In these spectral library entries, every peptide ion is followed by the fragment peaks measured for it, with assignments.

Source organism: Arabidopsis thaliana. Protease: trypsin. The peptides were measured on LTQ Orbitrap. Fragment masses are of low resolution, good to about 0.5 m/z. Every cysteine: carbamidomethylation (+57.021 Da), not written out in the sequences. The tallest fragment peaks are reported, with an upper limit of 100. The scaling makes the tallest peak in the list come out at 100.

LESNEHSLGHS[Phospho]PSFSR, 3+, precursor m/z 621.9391
589.59: 100 (precursor-H3PO4³⁺), 597.40: 98 (y11-H3PO4²⁺), 572.93: 52, 593.33: 48 (y5), 811.35: 40 (y14²⁺), 812.07: 36, 583.55: 34, 762.71: 28
610.81: 27, 578.09: 22 (y10²⁺), 578.91: 22, 587.13: 21, 698.73: 21, 601.97: 20, 588.85: 19, 802.77: 17
610.07: 17, 556.83: 16, 736.84: 16, 603.99: 15, 541.57: 15 (y14³⁺), 563.98: 13, 536.17: 13, 600.73: 13
569.24: 13, 584.28: 13, 552.97: 12 (b10²⁺), 767.97: 12 (y13²⁺), 594.25: 12 (y5 13C), 660.17: 12, 508.75: 11, 613.44: 11
588.05: 11, 738.12: 11, 558.32: 11, 756.48: 11, 477.77: 10 (y8²⁺), 532.56: 10, 775.85: 10, 702.10: 10
598.26: 10, 603.03: 9, 614.18: 9, 535.20: 9, 604.76: 9, 590.42: 8, 807.39: 8, 595.50: 8
562.01: 8, 577.29: 8, 573.85: 7, 711.56: 7, 753.62: 7, 609.02: 7, 779.51: 7, 802.11: 7
534.22: 7, 696.33: 7, 538.60: 7, 495.28: 6, 760.21: 6 (y6), 607.27: 6, 502.68: 6, 530.21: 6
612.52: 6, 805.54: 6, 876.19: 6, 551.68: 6, 549.14: 5, 243.08: 5 (b2), 605.94: 5, 599.66: 5
679.70: 5, 749.58: 5, 808.23: 5, 531.43: 5, 692.92: 5, 512.46: 5, 560.59: 5, 644.28: 5
693.82: 5, 685.85: 4, 660.90: 4, 770.25: 4, 543.44: 4, 637.85: 4, 568.23: 4, 719.46: 4
509.44: 4, 967.59: 4 (b9), 759.07: 4, 646.31: 4, 684.76: 4, 495.99: 4, 769.32: 4, 500.85: 4
788.23: 4, 667.24: 4, 761.33: 4 (y6 13C), 539.45: 4
Match confidence: confident, 99%

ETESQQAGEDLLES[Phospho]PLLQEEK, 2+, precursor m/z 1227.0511
1178.65: 100, 1178.04: 98 (precursor-H3PO4²⁺), 1265.60: 71 (y10), 1023.53: 54 (y8), 856.46: 54 (y7), 1169.72: 48, 1168.93: 46, 1680.64: 45 (y14 13C)
1679.76: 44 (y14), 1134.56: 43, 1024.44: 39 (y8 13C), 1150.86: 37, 1283.50: 36 (b12-H2O), 1379.69: 35, 533.09: 32 (y4), 1493.67: 32 (y12)
1378.61: 32 (y11), 1054.43: 31 (y9-H3PO4), 1430.72: 31 (b13), 756.43: 31 (b7-H2O), 1188.66: 30 (b11), 1499.51: 27 (b14-H3PO4), 925.39: 26 (y8-H3PO4), 1751.70: 26 (y15 13C)
1920.90: 24 (b17), 1301.39: 23 (b12), 515.42: 23, 1152.62: 23 (y9), 1823.01: 22 (b17-H3PO4), 1266.61: 22 (y10 13C), 1750.71: 21 (y15), 1161.31: 21
1412.43: 21, 1209.62: 21, 1055.58: 21 (y9-H3PO4 13C), 1167.56: 20 (y10-H3PO4), 1284.57: 19, 1861.78: 18 (y16-NH3), 1047.54: 18, 646.43: 18 (y5)
1170.50: 17, 1581.90: 17 (y14-H3PO4), 1394.95: 17, 1173.55: 16, 1824.07: 16 (b17-H3PO4 13C), 757.42: 16, 1194.42: 16, 1202.76: 15
1862.88: 15 (y16-NH3 13C), 1135.56: 14, 1005.42: 14 (y8-H2O), 1805.97: 13, 1413.53: 13, 1208.90: 12, 1500.49: 12 (b14-H3PO4 13C), 857.29: 12 (y7 13C)
1171.47: 12, 1048.35: 12, 1732.72: 12 (y15-H2O), 1709.78: 11 (b16-H3PO4), 1197.67: 11, 1604.77: 10 (y13-H2O), 1160.11: 10, 1494.78: 10 (y12 13C)
1533.38: 9, 1951.31: 9, 1187.93: 9, 1056.98: 9, 759.53: 9 (y6), 780.82: 9, 1058.43: 9 (b10-NH3), 1151.78: 8
1370.28: 8, 1592.83: 8, 387.19: 8 (y3-H2O), 960.37: 8 (b9), 942.22: 8 (b9-H2O), 1396.05: 8, 1117.43: 8, 1804.39: 8
1280.34: 8, 1885.61: 8, 1653.45: 7, 1075.23: 7 (b10), 615.38: 7, 538.63: 7, 539.28: 7, 1164.14: 7
924.39: 7, 1903.71: 7 (b17-NH3), 1039.03: 6, 575.13: 6 (b5), 738.39: 6 (y12-H2O²⁺), 685.32: 6 (b6-H2O), 1112.84: 6, 405.44: 6 (y3)
1128.50: 6, 1343.70: 6, 1040.25: 6, 557.20: 6 (b5-H2O)
Match confidence: confident, 99%